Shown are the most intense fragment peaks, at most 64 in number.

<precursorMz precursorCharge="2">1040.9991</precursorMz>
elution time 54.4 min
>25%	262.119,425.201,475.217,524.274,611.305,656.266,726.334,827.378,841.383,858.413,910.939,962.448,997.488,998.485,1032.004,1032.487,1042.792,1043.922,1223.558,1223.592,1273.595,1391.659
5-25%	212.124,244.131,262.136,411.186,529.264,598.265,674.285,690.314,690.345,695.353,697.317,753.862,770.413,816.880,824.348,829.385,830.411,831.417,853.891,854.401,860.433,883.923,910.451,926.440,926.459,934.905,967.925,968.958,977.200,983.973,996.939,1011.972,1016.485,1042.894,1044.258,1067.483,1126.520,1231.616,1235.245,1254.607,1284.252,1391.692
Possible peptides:
1. FNISNGGPAPEAVTN[Deamidated]SVYDK [99%]
PTMs: deamidation on N15
Mass error: +4.2 ppm
Share of listed intensity explained: 52%
Bond coverage: 13 of 19
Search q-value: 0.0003
Observed mass: 2079.984 Da
Order taken from the database: F1-N2, S4-G7, P8-A9, D19-K20
Peaks accounted for:
- y2-H2O, 244.131
- b2, 262.119
- y2, 262.136
- y3, 425.201
- y4, 524.274
- y5, 611.305
- b7, 690.314
- y6, 726.334
- y7, 827.378
- a9, 830.411
- b9-NH3, 841.383
- y17^2+, 853.891
- b9, 858.413
- y18^2+, 910.451
- y8, 926.440
- y9, 997.488
- y9 iso1, 998.485
- precursor-H2O^2+, 1032.004
- precursor-NH3^2+, 1032.487
- b11-NH3, 1067.483
- y10, 1126.520
- y11, 1223.592
- b13, 1254.607
- y13, 1391.659

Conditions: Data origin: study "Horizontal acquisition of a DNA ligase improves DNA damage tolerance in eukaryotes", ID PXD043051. Sample origin: Adineta vaga. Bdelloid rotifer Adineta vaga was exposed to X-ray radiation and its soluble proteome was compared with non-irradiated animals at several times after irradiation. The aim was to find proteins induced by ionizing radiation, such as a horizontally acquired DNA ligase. Sample details: material: whole animal soluble protein extract. enzyme=trypsin. The experiment used timsTOF Pro as its mass spectrometer.